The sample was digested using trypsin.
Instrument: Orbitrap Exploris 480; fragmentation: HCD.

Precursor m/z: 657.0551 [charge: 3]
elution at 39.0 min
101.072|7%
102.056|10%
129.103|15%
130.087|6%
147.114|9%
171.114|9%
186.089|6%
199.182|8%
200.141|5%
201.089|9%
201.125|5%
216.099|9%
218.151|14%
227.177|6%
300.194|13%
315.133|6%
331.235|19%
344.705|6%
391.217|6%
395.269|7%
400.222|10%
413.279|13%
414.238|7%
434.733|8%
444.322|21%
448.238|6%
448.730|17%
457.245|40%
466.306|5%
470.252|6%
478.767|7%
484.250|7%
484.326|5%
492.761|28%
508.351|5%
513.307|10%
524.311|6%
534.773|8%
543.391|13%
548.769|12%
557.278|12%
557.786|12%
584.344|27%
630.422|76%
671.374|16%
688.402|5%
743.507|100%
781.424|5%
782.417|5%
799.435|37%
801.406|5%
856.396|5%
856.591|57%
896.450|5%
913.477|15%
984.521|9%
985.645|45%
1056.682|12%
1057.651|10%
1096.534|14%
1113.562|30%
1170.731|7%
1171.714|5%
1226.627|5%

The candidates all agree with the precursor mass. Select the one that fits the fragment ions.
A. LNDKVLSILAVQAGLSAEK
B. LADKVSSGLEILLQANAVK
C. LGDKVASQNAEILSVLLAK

C; LGDKVASQNAEILSVLLAK.

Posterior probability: 99%
Annotation: 101.072 imm(Q), 102.056 imm(E), 129.103 y1-H2O, 130.087 y1-NH3, 147.114 y1, 171.114 b2, 186.089 NA internal, 199.182 IL-CO internal, 200.141 y2-H2O, 201.089 AE internal, 201.125 y2-NH3, 216.099 SQ internal, 218.151 y2, 227.177 IL internal, 300.194 LSV internal, 315.133 NAE internal, 331.235 y3, 391.217 b8-H2O^2, 400.222 b8^2, 413.279 ILSV internal, 414.238 b4, 444.322 y4, 448.238 b9-H2O^2, 448.730 b9-NH3^2, 457.245 b9^2, 484.250 b10-NH3^2, 492.761 b10^2, 513.307 b5, 543.391 y5, 548.769 b11-NH3^2, 557.278 b11^2, 584.344 b6, 630.422 y6, 671.374 b7, 743.507 y7, 781.424 b8-H2O, 782.417 b8-NH3, 799.435 b8, 856.591 y8, 896.450 b9-NH3, 913.477 b9, 984.521 b10, 985.645 y9, 1056.682 y10, 1096.534 b11-NH3, 1113.562 b11, 1170.731 y11, 1226.627 b12